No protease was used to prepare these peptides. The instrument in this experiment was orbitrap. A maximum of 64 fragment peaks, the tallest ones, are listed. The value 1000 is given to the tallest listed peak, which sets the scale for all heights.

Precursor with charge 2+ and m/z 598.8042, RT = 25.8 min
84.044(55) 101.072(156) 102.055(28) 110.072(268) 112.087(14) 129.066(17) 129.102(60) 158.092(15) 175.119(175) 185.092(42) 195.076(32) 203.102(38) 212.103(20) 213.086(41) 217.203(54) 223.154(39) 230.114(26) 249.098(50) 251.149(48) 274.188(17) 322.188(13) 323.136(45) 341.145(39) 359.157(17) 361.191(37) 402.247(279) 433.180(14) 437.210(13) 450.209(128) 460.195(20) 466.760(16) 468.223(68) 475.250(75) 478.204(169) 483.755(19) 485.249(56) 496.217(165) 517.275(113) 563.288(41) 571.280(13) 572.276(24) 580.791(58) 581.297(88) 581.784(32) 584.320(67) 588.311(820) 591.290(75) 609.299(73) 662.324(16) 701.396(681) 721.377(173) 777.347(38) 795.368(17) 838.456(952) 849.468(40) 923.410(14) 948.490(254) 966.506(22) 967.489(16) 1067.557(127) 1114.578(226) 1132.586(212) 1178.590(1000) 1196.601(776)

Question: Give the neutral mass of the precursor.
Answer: (m/z − 1.00728) × 2 = 1195.594 Da.

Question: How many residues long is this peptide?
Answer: Length: 10 residues.

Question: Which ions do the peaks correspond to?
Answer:
84.044,Imm-E-H2O
101.072,Imm-Q
102.055,a1
110.072,Imm-H
112.087,Imm-R-NH3
158.092,y1-NH3
175.119,y1
203.102,a2
212.103,int(TQ-H2O)
213.086,b2-H2O
223.154,int(HI-CO)
230.114,int(TQ)
251.149,int(HI)
274.188,y2
322.188,int(HIA)
341.145,b3-H2O
359.157,b3
402.247,y3
468.223,a4
475.250,y8-NH3(2+)
478.204,b4-H2O
483.755,y8(2+)
496.217,b4
517.275,y4
571.280,y5-NH3
588.311,y5
591.290,b5-H2O
609.299,b5
662.324,b6-H2O
701.396,y6
777.347,b7-H2O
795.368,b7
838.456,y7
948.490,y8-H2O
966.506,y8
1067.557,y9
1196.601,prec

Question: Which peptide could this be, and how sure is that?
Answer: ETQHIADQVR
Estimated probability: 99%

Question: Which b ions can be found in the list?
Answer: b3, b4, b5 and b7.